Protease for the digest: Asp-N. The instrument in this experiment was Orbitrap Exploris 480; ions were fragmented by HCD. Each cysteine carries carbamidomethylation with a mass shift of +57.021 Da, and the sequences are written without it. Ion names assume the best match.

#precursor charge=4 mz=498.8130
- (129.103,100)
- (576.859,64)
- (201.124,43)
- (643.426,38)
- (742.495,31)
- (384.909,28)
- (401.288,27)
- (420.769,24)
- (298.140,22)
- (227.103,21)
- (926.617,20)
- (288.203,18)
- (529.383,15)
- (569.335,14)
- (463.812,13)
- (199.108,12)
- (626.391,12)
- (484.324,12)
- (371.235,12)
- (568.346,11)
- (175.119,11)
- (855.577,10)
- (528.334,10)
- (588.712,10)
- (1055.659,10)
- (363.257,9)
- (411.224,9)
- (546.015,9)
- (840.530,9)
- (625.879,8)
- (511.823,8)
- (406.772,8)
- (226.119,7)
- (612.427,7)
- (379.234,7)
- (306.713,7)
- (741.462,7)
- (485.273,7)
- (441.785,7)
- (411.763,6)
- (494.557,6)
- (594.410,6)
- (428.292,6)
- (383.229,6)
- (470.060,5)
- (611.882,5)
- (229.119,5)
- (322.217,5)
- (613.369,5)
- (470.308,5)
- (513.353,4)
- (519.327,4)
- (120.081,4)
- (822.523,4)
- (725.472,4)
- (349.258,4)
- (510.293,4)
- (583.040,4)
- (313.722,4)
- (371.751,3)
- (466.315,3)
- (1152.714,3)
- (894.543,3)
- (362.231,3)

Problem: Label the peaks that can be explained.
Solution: 175.119 is y(1) +R | 288.203 is y(2) +I | 401.288 is y(3) +I | 529.383 is y(4) +K | 643.426 is y(5) +N | 322.217 is y(5)++ | 742.495 is y(6) +V | 371.751 is y(6)++ | 855.577 is y(7) +I | 428.292 is y(7)++ | 926.617 is y(8) +A | 463.812 is y(8)++ | 1055.659 is y(9) +E | 528.334 is y(9)++ | 1152.714 is y(10) +P | 576.859 is y(10)++ | 384.909 is y(10)+++ | 626.391 is y(11)++ +V | 546.015 is y(15)+++ | 588.712 is y(16)+++ +K | 441.785 is y(16)++++ | 470.060 is y(17)++++ +L | 229.119 is b(2) +DL | 485.273 is b(5) +KGA | 613.369 is b(6) +K | 741.462 is b(7) +K | 371.235 is b(7)++ | 840.530 is b(8) +V | 420.769 is b(8)++ | 569.335 is b(11)++ +PEA | 625.879 is b(12)++ +I | 725.472 is y(6)-NH3 | 519.327 is y(9)-H2O++ | 568.346 is y(10)-NH3++ | 199.108 is b(4)-NH3++ | 362.231 is b(7)-H2O++ | 822.523 is b(8)-H2O | 411.763 is b(8)-H2O++ | 201.124 is a(2) | 494.557 is precursor-NH3++++ | 227.103 is internal PE | 298.140 is internal PEA | 411.224 is internal PEAI | 510.293 is internal PEAIV | 470.308 is y(17)++++ M+1

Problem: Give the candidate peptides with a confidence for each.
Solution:
1. DLKGAKKVPEAIVNKIIR 99%